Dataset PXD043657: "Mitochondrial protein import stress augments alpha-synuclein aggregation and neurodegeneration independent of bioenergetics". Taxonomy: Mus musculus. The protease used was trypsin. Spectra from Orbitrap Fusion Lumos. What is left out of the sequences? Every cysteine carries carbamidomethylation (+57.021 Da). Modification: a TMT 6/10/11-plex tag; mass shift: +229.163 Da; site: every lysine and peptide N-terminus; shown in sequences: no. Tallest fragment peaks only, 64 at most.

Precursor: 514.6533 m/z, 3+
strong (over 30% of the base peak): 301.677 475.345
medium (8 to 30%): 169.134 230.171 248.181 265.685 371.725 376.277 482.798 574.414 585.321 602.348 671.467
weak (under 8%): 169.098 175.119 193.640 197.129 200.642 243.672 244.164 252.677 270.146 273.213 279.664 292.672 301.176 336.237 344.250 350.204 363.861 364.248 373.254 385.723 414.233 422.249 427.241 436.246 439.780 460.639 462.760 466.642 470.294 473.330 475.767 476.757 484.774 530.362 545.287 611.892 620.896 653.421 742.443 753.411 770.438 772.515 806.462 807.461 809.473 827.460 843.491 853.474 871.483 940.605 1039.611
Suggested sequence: RTDPATPVVK
Certainty: very strong, 99%
Also possible: none
Mods: only the fixed ones; Monoisotopic mass: 1540.9343 Da; Precursor error: +2.5 ppm; Intensity explained: 67%; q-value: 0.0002; Protein match: Protein bassoon (Bsn, O88737); Protein positions: 654-663
Annotated peaks:
301.677  b3++
475.345  y2
376.277  y1
671.467  y4
602.348  b3
230.171  cleaved tag
585.321  b3-NH3
574.414  y3
169.134  int(PV-CO)
385.723  b5++
940.605  y7
197.129  int(PV)
427.241  b6-H2O++
853.474  b6-H2O
350.204  b4++
742.443  a5
843.491  a6
244.164  b2++
770.438  b5
336.237  y4++
436.246  b6++
772.515  y5
169.098  int(PA)
753.411  b5-NH3
193.640  b1++
470.294  b2-NH3
292.672  b3-H2O++
270.146  int(PAT)
871.483  b6
475.767  b7-H2O++
484.774  b7++